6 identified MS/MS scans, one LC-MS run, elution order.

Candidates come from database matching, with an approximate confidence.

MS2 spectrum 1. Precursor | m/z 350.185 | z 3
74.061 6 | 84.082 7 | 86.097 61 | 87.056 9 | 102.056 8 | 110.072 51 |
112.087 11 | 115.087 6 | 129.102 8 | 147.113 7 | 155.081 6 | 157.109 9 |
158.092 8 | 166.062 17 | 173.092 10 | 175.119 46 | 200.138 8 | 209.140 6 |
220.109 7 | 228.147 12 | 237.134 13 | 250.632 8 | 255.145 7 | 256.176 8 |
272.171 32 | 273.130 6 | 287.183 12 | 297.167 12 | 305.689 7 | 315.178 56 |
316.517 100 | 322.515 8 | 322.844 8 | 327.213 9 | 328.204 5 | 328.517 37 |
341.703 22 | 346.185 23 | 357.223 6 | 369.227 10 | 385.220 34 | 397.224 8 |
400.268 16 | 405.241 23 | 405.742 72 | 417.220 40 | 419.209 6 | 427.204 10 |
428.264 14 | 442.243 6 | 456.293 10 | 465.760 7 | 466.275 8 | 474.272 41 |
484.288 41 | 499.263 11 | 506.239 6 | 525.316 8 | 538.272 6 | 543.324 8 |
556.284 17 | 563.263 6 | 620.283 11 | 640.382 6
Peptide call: RASLGGSM(+15.99)PR picked at isotope +1 - 99%
Ion assignments: immonium L/I 86.097 | immonium R-NH3 112.087 | y1-H2O 157.109 | b3(2+) 158.092 | y1 175.119 | b2 228.147 | y2-NH3 255.145 | y2 272.171 | y5-H2O(2+) 273.130 | a3 287.183 | b3-H2O 297.167 | b3 315.178 | prec-CH4SO(3+) 328.517 | a4 400.268 | y3 419.209 | b4 428.264 | y4-CH4SO 442.243 | y5-CH4SO 499.263 | y4 506.239 | y6-CH4SO 556.284 | y5 563.263 | y6 620.283

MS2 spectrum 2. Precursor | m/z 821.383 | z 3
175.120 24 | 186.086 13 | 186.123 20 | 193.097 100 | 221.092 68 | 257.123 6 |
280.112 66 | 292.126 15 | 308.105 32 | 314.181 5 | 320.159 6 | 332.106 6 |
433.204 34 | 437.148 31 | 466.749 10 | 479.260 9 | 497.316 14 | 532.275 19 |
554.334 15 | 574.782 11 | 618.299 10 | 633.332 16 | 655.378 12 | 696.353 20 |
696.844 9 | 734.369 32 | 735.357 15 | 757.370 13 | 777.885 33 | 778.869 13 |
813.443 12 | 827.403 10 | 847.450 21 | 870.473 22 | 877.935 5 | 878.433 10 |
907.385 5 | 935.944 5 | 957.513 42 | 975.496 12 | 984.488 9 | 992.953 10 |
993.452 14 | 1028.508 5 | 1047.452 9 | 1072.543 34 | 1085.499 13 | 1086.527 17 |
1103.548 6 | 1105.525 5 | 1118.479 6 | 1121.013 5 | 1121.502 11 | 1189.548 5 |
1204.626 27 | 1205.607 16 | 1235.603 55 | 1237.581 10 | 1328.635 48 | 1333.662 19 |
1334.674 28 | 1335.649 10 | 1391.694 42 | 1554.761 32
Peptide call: GYAGQDDTVYGVYDSGGTTGPPKR picked at isotope +1 - 99%
Ion assignments: y1 175.120 | GQ internal 186.086 | a2 193.097 | b2 221.092 | AGQ internal 257.123 | b3 292.126 | VYG internal 320.159 | DDT internal 332.106 | y10(2+) 479.260 | y4 497.316 | y5 554.334 | y12(2+) 618.299 | y6 655.378 | y14(2+) 696.353 | y15(2+) 777.885 | y8 813.443 | y16(2+) 827.403 | y9 870.473 | y17(2+) 877.935 | y17(2+) isotope 878.433 | b9 907.385 | y10 957.513 | y19(2+) 992.953 | y19(2+) isotope 993.452 | y11 1072.543 | y21(2+) 1085.499 | y22(2+) 1121.013 | y12 1235.603 | y13 1334.674 | y14 1391.694 | y15 1554.761

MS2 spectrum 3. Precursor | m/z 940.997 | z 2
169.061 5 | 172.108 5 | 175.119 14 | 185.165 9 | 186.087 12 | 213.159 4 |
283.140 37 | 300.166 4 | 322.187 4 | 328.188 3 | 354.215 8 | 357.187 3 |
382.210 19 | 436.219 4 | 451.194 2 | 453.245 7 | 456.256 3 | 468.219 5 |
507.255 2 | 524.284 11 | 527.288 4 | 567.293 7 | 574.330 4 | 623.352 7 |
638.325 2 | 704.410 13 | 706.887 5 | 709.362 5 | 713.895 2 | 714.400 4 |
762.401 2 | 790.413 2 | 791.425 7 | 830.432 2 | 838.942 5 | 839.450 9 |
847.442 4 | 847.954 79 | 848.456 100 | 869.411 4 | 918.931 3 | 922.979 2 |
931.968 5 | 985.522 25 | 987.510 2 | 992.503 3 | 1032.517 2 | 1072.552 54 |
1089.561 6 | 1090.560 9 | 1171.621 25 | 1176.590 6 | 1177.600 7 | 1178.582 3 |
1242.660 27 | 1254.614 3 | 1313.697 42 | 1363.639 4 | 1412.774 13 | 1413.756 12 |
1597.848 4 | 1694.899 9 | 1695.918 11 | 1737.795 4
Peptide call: GQPGQVAAVSHGSPATLFR picked at isotope +1 - 99%
Ion assignments: b2-NH3 169.061 | y1 175.119 | b2 186.087 | b3 283.140 | y2 322.187 | PGQV internal 382.210 | b5-NH3 451.194 | PGQVA internal 453.245 | b5 468.219 | PGQVAA internal 524.284 | b6 567.293 | b7 638.325 | y6 704.410 | y14(2+) 706.887 | b8 709.362 | y15-NH3(2+) 762.401 | y17-H2O(2+) 838.942 | y17-H2O(2+) isotope 839.450 | y17(2+) 847.954 | y8 848.456 | y9 985.522 | b11 1032.517 | y10 1072.552 | y11 1171.621 | y12 1242.660 | y13 1313.697 | y14 1412.774 | y16 1597.848 | y17 1694.899

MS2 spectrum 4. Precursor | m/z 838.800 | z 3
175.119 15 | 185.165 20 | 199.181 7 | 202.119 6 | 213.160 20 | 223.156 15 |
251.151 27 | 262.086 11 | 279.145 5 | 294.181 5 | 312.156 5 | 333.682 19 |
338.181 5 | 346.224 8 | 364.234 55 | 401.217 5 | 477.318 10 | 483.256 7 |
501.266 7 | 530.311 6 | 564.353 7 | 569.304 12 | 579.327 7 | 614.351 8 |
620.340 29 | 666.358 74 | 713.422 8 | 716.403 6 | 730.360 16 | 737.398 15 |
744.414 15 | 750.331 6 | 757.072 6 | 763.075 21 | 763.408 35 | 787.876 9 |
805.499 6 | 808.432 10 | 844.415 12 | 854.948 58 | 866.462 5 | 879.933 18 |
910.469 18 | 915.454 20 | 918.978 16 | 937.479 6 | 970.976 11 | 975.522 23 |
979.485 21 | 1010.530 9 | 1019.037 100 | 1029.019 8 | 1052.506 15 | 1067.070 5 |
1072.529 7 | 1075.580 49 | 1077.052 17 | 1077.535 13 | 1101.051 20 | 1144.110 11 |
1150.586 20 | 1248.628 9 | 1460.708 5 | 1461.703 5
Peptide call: LIHLSLQPLSGDAWQAGGQPLRR picked at isotope +1 - 90%
Ion assignments: y1 175.119 | a2 199.181 | IH-CO internal 223.156 | IH internal 251.151 | HLS internal 338.181 | b3-H2O 346.224 | b3 364.234 | b4 477.318 | b5 564.353 | y11(2+) 620.340 | y21(3+) 763.075 | y21(3+) isotope 763.408 | b7 805.499 | y16(2+) 854.948 | y17-NH3(2+) 910.469 | y17(2+) 918.978 | y18(2+) 975.522 | y19-NH3(2+) 1010.530 | y19(2+) 1019.037 | y20-NH3(2+) 1067.070 | y20(2+) 1075.580 | y21(2+) 1144.110

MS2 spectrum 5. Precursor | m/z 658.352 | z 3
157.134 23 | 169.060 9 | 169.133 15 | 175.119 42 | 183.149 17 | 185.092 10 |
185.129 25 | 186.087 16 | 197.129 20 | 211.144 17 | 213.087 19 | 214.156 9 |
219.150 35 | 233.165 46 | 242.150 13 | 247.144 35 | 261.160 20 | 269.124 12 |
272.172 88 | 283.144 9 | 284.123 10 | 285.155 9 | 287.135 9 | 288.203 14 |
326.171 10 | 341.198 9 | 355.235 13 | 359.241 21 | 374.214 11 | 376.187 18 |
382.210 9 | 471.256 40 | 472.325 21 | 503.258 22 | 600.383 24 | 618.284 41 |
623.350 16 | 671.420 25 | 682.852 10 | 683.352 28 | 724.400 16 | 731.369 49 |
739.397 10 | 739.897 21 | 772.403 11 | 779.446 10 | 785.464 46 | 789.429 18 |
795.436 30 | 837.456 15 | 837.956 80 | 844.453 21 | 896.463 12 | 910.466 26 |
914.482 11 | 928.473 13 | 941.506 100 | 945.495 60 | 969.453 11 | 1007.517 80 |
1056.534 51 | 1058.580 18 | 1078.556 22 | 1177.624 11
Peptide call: QLLLSC(+57.02)GAALC(+57.02)NAQLALR picked at isotope +1 - 99%
Ion assignments: y1 175.119 | a2 214.156 | b2 242.150 | y2 288.203 | b3 355.235 | y3 359.241 | y4 472.325 | y5 600.383 | y6 671.420 | b7 772.403 | y7 785.464 | b9-H2O 896.463 | b9 914.482 | y8-NH3 928.473 | y8 945.495 | y9 1058.580

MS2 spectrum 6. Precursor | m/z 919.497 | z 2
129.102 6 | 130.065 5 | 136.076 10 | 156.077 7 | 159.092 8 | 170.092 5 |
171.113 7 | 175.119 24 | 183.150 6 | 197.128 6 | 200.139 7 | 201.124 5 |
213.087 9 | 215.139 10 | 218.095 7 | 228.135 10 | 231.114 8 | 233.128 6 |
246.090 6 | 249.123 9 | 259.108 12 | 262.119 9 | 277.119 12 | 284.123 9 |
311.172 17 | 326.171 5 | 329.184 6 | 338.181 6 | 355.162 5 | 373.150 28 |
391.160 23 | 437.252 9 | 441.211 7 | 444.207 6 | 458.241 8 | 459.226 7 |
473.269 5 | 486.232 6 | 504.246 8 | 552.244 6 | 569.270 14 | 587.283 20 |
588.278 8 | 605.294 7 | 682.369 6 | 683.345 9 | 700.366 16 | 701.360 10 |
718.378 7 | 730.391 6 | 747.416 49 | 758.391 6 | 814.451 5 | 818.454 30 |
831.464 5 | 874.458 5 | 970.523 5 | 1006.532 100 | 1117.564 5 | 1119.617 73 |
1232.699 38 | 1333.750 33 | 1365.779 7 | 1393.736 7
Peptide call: EFNLTLISTAPNVVYR picked at isotope +1 - 99%
Ion assignments: immonium Y 136.076 | y1 175.119 | LT-H2O internal 197.128 | NL-CO internal 200.139 | IS internal 201.124 | LT internal 215.139 | NL internal 228.135 | a2 249.123 | b2-H2O 259.108 | FN internal 262.119 | b2 277.119 | PNV internal 311.172 | NLT internal 329.184 | y2 338.181 | b3-H2O 373.150 | b3 391.160 | y3 437.252 | b4-H2O 486.232 | b4 504.246 | b5-H2O 587.283 | b5 605.294 | b6-H2O 700.366 | b6 718.378 | y6-NH3 730.391 | y6 747.416 | y7 818.454 | b7 831.464 | y9 1006.532 | y10 1119.617 | y11 1232.699 | y12 1333.750

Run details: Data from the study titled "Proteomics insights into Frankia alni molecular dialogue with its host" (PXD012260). The sample was prepared from Frankia alni ACN14a. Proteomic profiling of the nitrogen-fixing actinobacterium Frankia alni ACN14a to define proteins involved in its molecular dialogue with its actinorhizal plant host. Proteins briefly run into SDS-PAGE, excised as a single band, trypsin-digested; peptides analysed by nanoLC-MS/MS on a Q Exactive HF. Sample conditions: strain: ACN14a. The protease used was trypsin.